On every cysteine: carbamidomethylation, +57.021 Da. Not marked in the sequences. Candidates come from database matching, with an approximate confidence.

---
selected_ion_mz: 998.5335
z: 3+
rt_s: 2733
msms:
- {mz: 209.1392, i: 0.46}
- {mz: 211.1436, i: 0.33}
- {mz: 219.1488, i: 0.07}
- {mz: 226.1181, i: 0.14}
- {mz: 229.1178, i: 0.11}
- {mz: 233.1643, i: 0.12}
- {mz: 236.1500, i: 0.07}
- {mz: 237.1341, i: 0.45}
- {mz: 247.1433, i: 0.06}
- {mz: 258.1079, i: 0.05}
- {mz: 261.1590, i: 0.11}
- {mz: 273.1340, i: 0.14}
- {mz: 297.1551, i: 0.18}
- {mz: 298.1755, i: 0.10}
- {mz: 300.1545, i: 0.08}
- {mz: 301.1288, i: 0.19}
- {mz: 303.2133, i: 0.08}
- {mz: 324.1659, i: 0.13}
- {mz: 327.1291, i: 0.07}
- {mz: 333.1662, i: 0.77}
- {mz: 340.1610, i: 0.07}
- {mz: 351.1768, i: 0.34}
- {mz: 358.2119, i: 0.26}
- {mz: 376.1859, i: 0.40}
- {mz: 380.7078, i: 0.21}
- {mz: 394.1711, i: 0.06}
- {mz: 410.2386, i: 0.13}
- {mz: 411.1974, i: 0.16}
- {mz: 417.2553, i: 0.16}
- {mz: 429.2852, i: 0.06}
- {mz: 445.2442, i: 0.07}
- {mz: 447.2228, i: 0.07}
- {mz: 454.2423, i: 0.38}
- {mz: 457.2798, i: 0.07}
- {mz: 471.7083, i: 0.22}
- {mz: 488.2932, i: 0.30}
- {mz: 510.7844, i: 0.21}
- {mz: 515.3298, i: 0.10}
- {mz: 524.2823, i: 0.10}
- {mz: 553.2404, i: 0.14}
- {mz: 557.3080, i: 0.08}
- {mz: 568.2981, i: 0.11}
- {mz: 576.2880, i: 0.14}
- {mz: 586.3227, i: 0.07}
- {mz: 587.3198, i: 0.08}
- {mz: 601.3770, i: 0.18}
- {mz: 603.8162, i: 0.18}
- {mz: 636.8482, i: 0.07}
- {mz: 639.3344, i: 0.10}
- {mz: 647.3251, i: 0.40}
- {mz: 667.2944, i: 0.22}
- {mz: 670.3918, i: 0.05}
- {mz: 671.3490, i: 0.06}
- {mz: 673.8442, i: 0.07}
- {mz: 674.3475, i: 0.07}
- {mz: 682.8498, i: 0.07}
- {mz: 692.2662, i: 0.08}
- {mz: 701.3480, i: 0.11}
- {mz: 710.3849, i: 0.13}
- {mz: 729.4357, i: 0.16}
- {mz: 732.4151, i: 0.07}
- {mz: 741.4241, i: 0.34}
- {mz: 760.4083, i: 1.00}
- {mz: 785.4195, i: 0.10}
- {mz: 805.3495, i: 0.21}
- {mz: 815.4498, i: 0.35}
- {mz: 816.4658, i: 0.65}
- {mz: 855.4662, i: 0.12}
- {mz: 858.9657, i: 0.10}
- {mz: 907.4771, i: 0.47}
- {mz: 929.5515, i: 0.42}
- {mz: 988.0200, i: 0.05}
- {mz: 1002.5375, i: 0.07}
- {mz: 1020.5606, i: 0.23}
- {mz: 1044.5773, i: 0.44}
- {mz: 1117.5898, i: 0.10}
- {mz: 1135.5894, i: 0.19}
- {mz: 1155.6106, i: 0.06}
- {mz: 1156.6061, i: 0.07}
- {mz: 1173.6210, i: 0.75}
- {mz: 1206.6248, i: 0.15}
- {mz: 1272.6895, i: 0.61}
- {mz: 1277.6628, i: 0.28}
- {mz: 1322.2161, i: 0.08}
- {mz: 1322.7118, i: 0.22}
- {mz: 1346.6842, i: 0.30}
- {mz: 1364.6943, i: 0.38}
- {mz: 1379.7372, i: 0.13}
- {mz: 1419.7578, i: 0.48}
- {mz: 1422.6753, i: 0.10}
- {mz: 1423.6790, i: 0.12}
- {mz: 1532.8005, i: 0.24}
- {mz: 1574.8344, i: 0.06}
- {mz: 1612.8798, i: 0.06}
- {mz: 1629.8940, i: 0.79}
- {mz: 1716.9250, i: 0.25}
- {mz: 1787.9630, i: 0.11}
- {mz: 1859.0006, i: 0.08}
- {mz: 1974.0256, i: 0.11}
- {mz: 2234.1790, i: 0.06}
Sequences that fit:
1. HVNPQAIFIDAASPLFVEDISQIANKR | 99%
Mods: none; Matched intensity: 85%; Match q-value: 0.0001; Protein match: CobW/HypB/UreG nucleotide-binding domain-containing protein (COPRO5265_1089, B5Y9F3); Residues: 287-313; Species: Coprothermobacter proteolyticus; Measured neutral mass: 2992.579 Da
Ion assignments:
ion	m/z
b7	760.4083
y14	1629.8940
b3-H2O	333.1662
y10	1173.6210
y7	816.4658
y11	1272.6895
y12	1419.7578
b8	907.4771
a2	209.1392
b2	237.1341
y9	1044.5773
y8	929.5515
b6	647.3251
int FID	376.1859
b13	1364.6943
b8^2	454.2423
y14^2	815.4498
b3	351.1768
int PL	211.1436
y4	488.2932
b13-H2O	1346.6842
b12	1277.6628
int PLF	358.2119
y15	1716.9250
b9	1020.5606
y24^2 iso1	1322.7118
b9^2	510.7844
b7^2	380.7078
b10	1135.5894
y5	601.3770
int PQA	297.1551
b11^2	603.8162
y3	417.2553
int NPQA	411.1974
y6	729.4357
b11	1206.6248
b5	576.2880
int PQ	226.1181
b6^2	324.1659
y12^2	710.3849
int PQAI	410.2386
int IF-CO	233.1643
b10^2	568.2981
y16	1787.9630
int PLFVED	701.3480
int IF	261.1590
y18	1974.0256
int ID	229.1178
y15^2	858.9657
y20^2	1117.5898
b12^2	639.3344
int SPL	298.1755
y2	303.2133
y17	1859.0006
y10^2	587.3198
int PQAIF	557.3080
int IDA	300.1545
y24^2	1322.2161
int FV-CO	219.1488
a7	732.4151
int FIDA	447.2228
int SPLF	445.2442
b13-H2O^2 iso1	674.3475
int PLFVE	586.3227
b13-H2O^2	673.8442
y11^2	636.8482
y10-H2O iso1	1156.6061
b13^2	682.8498
int NPQ	340.1610
int PLFV	457.2798
int FV	247.1433
b15	1574.8344
y20	2234.1790
y14-NH3	1612.8798
y10-H2O	1155.6106
int PQAIFI	670.3918
int DAA	258.1079

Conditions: Recorded for this sample: organism: SEM1b microbial consortium (Ruminiclostridium thermocellum, Coprothermobacter proteolyticus, Methanothermobacter thermautotrophicus and others); material: cells from culture; medium: spruce cellulose medium; time: 18 h. Protease for the digest: trypsin. Recorded with HCD fragmentation (instrument: Q Exactive).